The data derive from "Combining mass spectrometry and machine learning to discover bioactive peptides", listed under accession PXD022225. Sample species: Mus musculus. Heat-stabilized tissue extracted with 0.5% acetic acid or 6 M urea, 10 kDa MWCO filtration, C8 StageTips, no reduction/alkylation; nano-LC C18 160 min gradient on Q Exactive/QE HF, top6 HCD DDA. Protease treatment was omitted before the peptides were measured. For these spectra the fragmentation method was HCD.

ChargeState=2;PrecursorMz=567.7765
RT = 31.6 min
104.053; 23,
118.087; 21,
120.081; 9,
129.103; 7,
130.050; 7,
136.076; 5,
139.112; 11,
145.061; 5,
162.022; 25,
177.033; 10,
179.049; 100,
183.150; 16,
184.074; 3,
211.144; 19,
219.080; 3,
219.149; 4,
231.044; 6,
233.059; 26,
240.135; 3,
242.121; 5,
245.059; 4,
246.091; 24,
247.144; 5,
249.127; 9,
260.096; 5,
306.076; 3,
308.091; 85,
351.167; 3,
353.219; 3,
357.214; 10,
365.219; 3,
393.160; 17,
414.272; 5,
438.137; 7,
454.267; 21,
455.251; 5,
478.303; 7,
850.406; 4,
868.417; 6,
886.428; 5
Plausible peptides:
- (pyro)-QKLQGSSSSMV [90%]
PTMs: cyclisation to pyroglutamate on the N-terminus | Elemental formula: C46H79N13O18S | Precursor error: -0.2 ppm | Share of listed intensity explained: 13% | Backbone bonds with an ion: 4 of 10
Fragment assignments: imm. M (104.053), y1+ (118.087), b2+ (240.135), y2+ (249.127), b3+ (353.219), b9-H2O+ (868.417), b9+ (886.428)